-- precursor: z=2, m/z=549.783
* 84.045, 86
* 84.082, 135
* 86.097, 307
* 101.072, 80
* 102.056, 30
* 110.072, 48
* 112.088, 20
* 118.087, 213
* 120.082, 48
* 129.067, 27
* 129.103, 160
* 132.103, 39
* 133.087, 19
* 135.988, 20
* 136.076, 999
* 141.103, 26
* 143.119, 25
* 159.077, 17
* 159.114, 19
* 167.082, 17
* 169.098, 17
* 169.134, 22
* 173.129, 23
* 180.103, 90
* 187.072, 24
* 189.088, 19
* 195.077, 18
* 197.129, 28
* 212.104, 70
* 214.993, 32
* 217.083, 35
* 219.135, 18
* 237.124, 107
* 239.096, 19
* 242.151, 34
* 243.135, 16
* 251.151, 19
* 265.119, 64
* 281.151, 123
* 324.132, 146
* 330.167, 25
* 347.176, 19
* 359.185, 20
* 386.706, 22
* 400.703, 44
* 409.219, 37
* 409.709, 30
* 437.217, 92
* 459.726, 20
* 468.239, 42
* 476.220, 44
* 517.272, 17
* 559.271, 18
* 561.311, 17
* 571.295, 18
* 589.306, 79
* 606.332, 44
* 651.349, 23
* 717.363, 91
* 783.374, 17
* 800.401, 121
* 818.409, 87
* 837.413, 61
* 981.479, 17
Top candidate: KMSELQTYV
Est. probability: 99%
Next best: none
Elemental formula: C48H79N11O16S | Calculated mass: 1097.5427 Da | Explained intensity: 67% | Bond coverage: 6 of 8 | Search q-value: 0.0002 | Source protein: Centromere protein F (CENPF, P49454) | Organism: Homo sapiens | Stretches of unproven order: K1-S3
Identified fragments:
* 84.05 = imm. E-H2O
* 84.08 = imm. K-NH3
* 86.10 = imm. L/I
* 101.07 = imm. Q
* 102.06 = imm. E
* 118.09 = y1
* 136.08 = imm. Y
* 189.09 = int SE-CO
* 217.08 = int SE
* 237.12 = int TY-CO
* 242.15 = int LQ
* 243.14 = int EL
* 265.12 = int TY
* 281.15 = y2
* 330.17 = int SEL
* 347.18 = b3
* 359.19 = b6^2+
* 400.70 = b7-H2O^2+
* 409.71 = b7^2+
* 476.22 = b4
* 561.31 = a5
* 571.30 = b5-H2O
* 589.31 = b5
* 717.36 = b6
* 800.40 = b7-H2O
* 818.41 = b7
* 981.48 = b8

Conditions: Species: Homo sapiens. HLA-I complexes immunoprecipitated with cross-linked W6/32 antibody from 10^8 cells, C18 desalting, iRT spike-in; Easy-nLC 1200 with 450 mm C18 column, 120 min gradient, Q Exactive HF-X, DDA Top20 and DIA. Sample conditions: strain: HAP1; material: cultured cells; extract: HLA class I immunopeptides (W6/32 immunoprecipitation). Digestion protocol: none (no protease). The data were collected using HCD fragmentation.